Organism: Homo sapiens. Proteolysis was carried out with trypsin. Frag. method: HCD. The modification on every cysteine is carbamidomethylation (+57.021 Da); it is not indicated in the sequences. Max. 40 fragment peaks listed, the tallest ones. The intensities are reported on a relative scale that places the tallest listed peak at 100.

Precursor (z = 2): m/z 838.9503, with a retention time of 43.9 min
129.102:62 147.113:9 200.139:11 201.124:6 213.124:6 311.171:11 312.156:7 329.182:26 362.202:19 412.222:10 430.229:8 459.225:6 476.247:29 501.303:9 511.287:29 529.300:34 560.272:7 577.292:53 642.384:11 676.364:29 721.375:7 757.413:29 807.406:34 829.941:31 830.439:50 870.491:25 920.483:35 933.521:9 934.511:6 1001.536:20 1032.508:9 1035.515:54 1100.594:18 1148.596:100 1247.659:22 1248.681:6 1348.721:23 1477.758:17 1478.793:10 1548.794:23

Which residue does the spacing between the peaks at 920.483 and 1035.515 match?
Spacing 115.032 -> aspartate (D), residue mass 115.027.

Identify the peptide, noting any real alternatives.
KAETVLDLMVTNSQK (almost certain, 99%)

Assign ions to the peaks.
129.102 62 y1-H2O
147.113 9 y1
200.139 11 b2
201.124 6 TV internal
213.124 6 ?
311.171 11 b3-H2O
312.156 7 b3-NH3
329.182 26 b3
362.202 19 y3
412.222 10 b4-H2O
430.229 8 b4
459.225 6 y4-NH3
476.247 29 y4
501.303 9 a5
511.287 29 b5-H2O
529.300 34 b5
560.272 7 y5-NH3
577.292 53 y5
642.384 11 b6
676.364 29 y6
721.375 7 ?
757.413 29 b7
807.406 34 y7
829.941 31 precursor-H2O^2
830.439 50 precursor-NH3^2
870.491 25 b8
920.483 35 y8
933.521 9 ?
934.511 6 ?
1001.536 20 b9
1032.508 9 ?
1035.515 54 y9
1100.594 18 b10
1148.596 100 y10
1247.659 22 y11
1248.681 6 ?
1348.721 23 y12
1477.758 17 y13
1478.793 10 ?
1548.794 23 y14

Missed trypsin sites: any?
1 found, after K1.